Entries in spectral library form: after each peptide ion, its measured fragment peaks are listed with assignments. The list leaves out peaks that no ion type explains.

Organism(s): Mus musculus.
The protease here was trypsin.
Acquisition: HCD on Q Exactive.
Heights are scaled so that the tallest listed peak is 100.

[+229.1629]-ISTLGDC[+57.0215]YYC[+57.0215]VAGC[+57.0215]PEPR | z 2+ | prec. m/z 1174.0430
Mz 112.088 | h 2 | assignment imm R-NH3
Mz 133.044 | h 2 | assignment imm C(cam)
Mz 136.076 | h 10 | assignment imm Y
Mz 157.109 | h 1 | assignment y1-H2O
Mz 158.093 | h 7 | assignment y1-NH3
Mz 175.119 | h 19 | assignment y1
Mz 227.103 | h 2 | assignment internal PE
Mz 230.170 | h 100 | assignment cleaved tag
Mz 255.145 | h 14 | assignment y2-NH3
Mz 272.172 | h 50 | assignment y2
Mz 289.097 | h 1 | assignment internal AGC[+57.0215]
Mz 296.107 | h 1 | assignment internal C[+57.0215]Y-CO
Mz 315.259 | h 24 | assignment a1
Mz 324.102 | h 1 | assignment internal C[+57.0215]Y
Mz 343.254 | h 26 | assignment b1
Mz 387.133 | h 4 | assignment internal C[+57.0215]PE
Mz 402.292 | h 4 | assignment a2
Mz 412.276 | h 2 | assignment b2-H2O
Mz 430.287 | h 17 | assignment b2
Mz 481.241 | h 2 | assignment y4-NH3
Mz 487.166 | h 1 | assignment internal C[+57.0215]YY
Mz 498.267 | h 8 | assignment y4
Mz 503.340 | h 7 | assignment a3
Mz 513.323 | h 11 | assignment b3-H2O
Mz 531.334 | h 18 | assignment b3
Mz 616.424 | h 3 | assignment a4
Mz 626.406 | h 2 | assignment b4-H2O
Mz 644.418 | h 7 | assignment b4
Mz 658.300 | h 2 | assignment y5
Mz 701.439 | h 5 | assignment b5
Mz 715.319 | h 5 | assignment y6
Mz 786.355 | h 6 | assignment y7
Mz 816.466 | h 12 | assignment b6
Mz 885.422 | h 1 | assignment y8
Mz 976.500 | h 5 | assignment b7
Mz 1045.449 | h 2 | assignment y9
Mz 1139.558 | h 3 | assignment b8
Mz 1462.645 | h 2 | assignment b10
Mz 1531.612 | h 2 | assignment y12
Mz 1703.663 | h 2 | assignment y14
Mz 1704.655 | h 2 | assignment y14+i
Mz 2004.812 | h 2 | assignment y17
Estimated probability: 99%

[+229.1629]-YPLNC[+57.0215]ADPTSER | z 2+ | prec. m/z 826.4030
Mz 112.087 | h 3 | assignment imm R-NH3
Mz 133.043 | h 2 | assignment imm C(cam)
Mz 136.076 | h 3 | assignment imm Y
Mz 157.109 | h 2 | assignment y1-H2O
Mz 158.093 | h 6 | assignment y1-NH3
Mz 171.077 | h 2 | assignment internal TS-H2O
Mz 171.113 | h 2 | assignment internal PT-CO
Mz 175.119 | h 24 | assignment y1
Mz 181.097 | h 1 | assignment internal PT-H2O
Mz 183.149 | h 5 | assignment internal PL-CO
Mz 189.087 | h 2 | assignment internal TS
Mz 199.108 | h 2 | assignment internal PT
Mz 211.144 | h 3 | assignment internal PL
Mz 217.082 | h 4 | assignment internal SE
Mz 230.170 | h 98 | assignment cleaved tag
Mz 275.081 | h 3 | assignment internal NC[+57.0215]
Mz 304.163 | h 3 | assignment y2
Mz 325.187 | h 4 | assignment internal PLN
Mz 347.102 | h 2 | assignment internal C[+57.0215]AD
Mz 365.239 | h 26 | assignment a1
Mz 374.167 | h 3 | assignment y3-NH3
Mz 391.194 | h 2 | assignment y3
Mz 393.234 | h 34 | assignment b1
Mz 415.183 | h 3 | assignment internal PTSE
Mz 461.145 | h 3 | assignment internal NC[+57.0215]AD
Mz 485.219 | h 2 | assignment internal PLNC[+57.0215]
Mz 490.288 | h 3 | assignment b2
Mz 492.242 | h 2 | assignment y4
Mz 571.284 | h 10 | assignment y5-H2O
Mz 572.265 | h 8 | assignment y5-NH3
Mz 575.376 | h 2 | assignment a3
Mz 589.294 | h 100 | assignment y5
Mz 603.370 | h 4 | assignment b3
Mz 671.281 | h 6 | assignment internal PLNC[+57.0215]AD
Mz 689.416 | h 2 | assignment a4
Mz 717.412 | h 3 | assignment b4
Mz 849.446 | h 2 | assignment a5
Mz 877.447 | h 2 | assignment b5
Mz 1049.433 | h 2 | assignment y9
Mz 1063.509 | h 13 | assignment b7
Mz 1259.573 | h 7 | assignment y11
Estimated probability: 99%

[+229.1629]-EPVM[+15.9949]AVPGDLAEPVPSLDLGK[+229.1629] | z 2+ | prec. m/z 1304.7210
Mz 169.134 | h 17 | assignment internal PV-CO
Mz 197.129 | h 6 | assignment internal PV
Mz 230.170 | h 100 | assignment cleaved tag
Mz 270.109 | h 15 | assignment internal PGD
Mz 331.219 | h 36 | assignment a1
Mz 344.164 | h 7 | assignment internal PVM[+15.9949]
Mz 359.213 | h 80 | assignment b1
Mz 376.277 | h 27 | assignment y1
Mz 413.203 | h 7 | assignment internal PSLD
Mz 415.202 | h 23 | assignment internal PVM[+15.9949]A
Mz 433.297 | h 28 | assignment y2
Mz 456.265 | h 4 | assignment b2
Mz 514.273 | h 5 | assignment internal PVM[+15.9949]AV
Mz 527.339 | h 18 | assignment a3
Mz 546.382 | h 40 | assignment y3
Mz 555.334 | h 27 | assignment b3
Mz 638.372 | h 32 | assignment b4-CH4SO
Mz 661.411 | h 6 | assignment y4
Mz 702.372 | h 12 | assignment b4
Mz 709.407 | h 43 | assignment b5-CH4SO
Mz 745.414 | h 5 | assignment a5
Mz 773.408 | h 22 | assignment b5
Mz 808.477 | h 39 | assignment b6-CH4SO
Mz 844.479 | h 5 | assignment a6
Mz 872.476 | h 13 | assignment b6
Mz 958.575 | h 52 | assignment y7
Mz 1154.692 | h 17 | assignment y9
Mz 1736.954 | h 6 | assignment y15
Estimated probability: 99%

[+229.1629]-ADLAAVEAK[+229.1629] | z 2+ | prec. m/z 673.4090
Mz 201.123 | h 2 | assignment internal DL-CO
Mz 229.119 | h 2 | assignment internal DL
Mz 230.170 | h 93 | assignment cleaved tag
Mz 273.213 | h 16 | assignment a1
Mz 300.156 | h 4 | assignment internal DLA
Mz 301.207 | h 19 | assignment b1
Mz 371.193 | h 4 | assignment internal DLAA
Mz 376.276 | h 43 | assignment y1
Mz 416.235 | h 100 | assignment b2
Mz 447.313 | h 44 | assignment y2
Mz 501.324 | h 6 | assignment a3
Mz 529.319 | h 32 | assignment b3
Mz 558.346 | h 4 | assignment y3-H2O
Mz 572.361 | h 6 | assignment a4
Mz 576.356 | h 25 | assignment y3
Mz 600.356 | h 46 | assignment b4
Mz 643.399 | h 5 | assignment a5
Mz 664.402 | h 2 | assignment precursor-H2O²⁺
Mz 664.903 | h 3 | assignment precursor-H2O²⁺+i
Mz 671.393 | h 41 | assignment b5
Mz 675.425 | h 16 | assignment y4
Mz 742.468 | h 3 | assignment a6
Mz 746.462 | h 17 | assignment y5
Mz 770.462 | h 21 | assignment b6
Mz 817.500 | h 13 | assignment y6
Mz 871.508 | h 2 | assignment a7
Mz 899.503 | h 20 | assignment b7
Mz 930.583 | h 15 | assignment y7
Mz 970.543 | h 6 | assignment b8
Mz 1045.610 | h 6 | assignment y8
Estimated probability: 99%

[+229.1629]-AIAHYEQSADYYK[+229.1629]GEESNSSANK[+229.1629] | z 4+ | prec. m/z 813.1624
Mz 101.072 | h 3 | assignment imm Q
Mz 110.072 | h 59 | assignment imm H
Mz 136.076 | h 60 | assignment imm Y
Mz 230.170 | h 74 | assignment cleaved tag
Mz 265.118 | h 3 | assignment internal YE-CO
Mz 273.213 | h 5 | assignment a1
Mz 293.113 | h 6 | assignment internal YE
Mz 301.130 | h 3 | assignment internal HY
Mz 301.207 | h 19 | assignment b1
Mz 311.697 | h 47 | assignment b4²⁺
Mz 376.276 | h 24 | assignment y1
Mz 393.229 | h 12 | assignment b5²⁺
Mz 414.292 | h 35 | assignment b2
Mz 457.751 | h 33 | assignment b6²⁺
Mz 473.291 | h 3 | assignment y2-NH3
Mz 485.329 | h 100 | assignment b3
Mz 490.320 | h 19 | assignment y2
Mz 521.780 | h 11 | assignment b7²⁺
Mz 556.290 | h 5 | assignment b8-H2O²⁺
Mz 556.790 | h 5 | assignment b8-H2O²⁺+i
Mz 561.355 | h 14 | assignment y3
Mz 594.393 | h 13 | assignment a4
Mz 622.387 | h 49 | assignment b4
Mz 648.388 | h 13 | assignment y4
Mz 658.327 | h 11 | assignment b10²⁺
Mz 658.827 | h 11 | assignment b10²⁺+i
Mz 735.419 | h 6 | assignment y5
Mz 785.452 | h 5 | assignment b5
Mz 804.933 | h 5 | assignment y11²⁺
Mz 914.495 | h 4 | assignment b6
Mz 936.499 | h 5 | assignment y7
Mz 967.992 | h 4 | assignment y13²⁺
Mz 1065.536 | h 3 | assignment y8
Mz 1160.063 | h 4 | assignment y17-NH3²⁺
Estimated probability: 99%

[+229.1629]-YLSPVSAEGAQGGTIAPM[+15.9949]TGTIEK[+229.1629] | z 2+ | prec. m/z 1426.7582
Mz 136.076 | h 2 | assignment imm Y
Mz 159.076 | h 2 | assignment internal SA
Mz 169.133 | h 7 | assignment internal PV-CO
Mz 185.092 | h 1 | assignment internal SP
Mz 186.087 | h 1 | assignment internal QG
Mz 197.129 | h 2 | assignment internal PV
Mz 230.170 | h 100 | assignment cleaved tag
Mz 245.096 | h 3 | assignment internal PM[+15.9949]
Mz 266.150 | h 2 | assignment internal SPV-H2O
Mz 284.160 | h 2 | assignment internal SPV
Mz 345.140 | h 2 | assignment internal SAEG
Mz 365.238 | h 27 | assignment a1
Mz 376.276 | h 35 | assignment y1
Mz 393.233 | h 61 | assignment b1
Mz 478.324 | h 13 | assignment a2
Mz 487.309 | h 3 | assignment y2-H2O
Mz 505.318 | h 23 | assignment y2
Mz 506.317 | h 40 | assignment b2
Mz 565.355 | h 11 | assignment a3
Mz 575.340 | h 9 | assignment b3-H2O
Mz 593.349 | h 40 | assignment b3
Mz 618.403 | h 10 | assignment y3
Mz 719.446 | h 2 | assignment y4
Mz 761.477 | h 9 | assignment a5
Mz 776.473 | h 15 | assignment y5
Mz 789.469 | h 15 | assignment b5
Mz 858.489 | h 3 | assignment b6-H2O
Mz 860.502 | h 2 | assignment y6-NH3
Mz 876.502 | h 12 | assignment b6
Mz 877.514 | h 12 | assignment y6
Mz 929.522 | h 2 | assignment b7-H2O
Mz 947.533 | h 3 | assignment b7
Mz 960.552 | h 2 | assignment y7-CH4SO
Mz 1057.606 | h 29 | assignment y8-CH4SO
Mz 1076.578 | h 6 | assignment b8
Mz 1121.597 | h 3 | assignment y8
Mz 1122.605 | h 3 | assignment y8+i
Mz 1128.643 | h 9 | assignment y9-CH4SO
Mz 1192.651 | h 2 | assignment y9
Mz 1204.636 | h 4 | assignment b10
Mz 1332.683 | h 2 | assignment b11
Mz 1547.778 | h 2 | assignment b14
Mz 1731.925 | h 2 | assignment b16
Estimated probability: 99%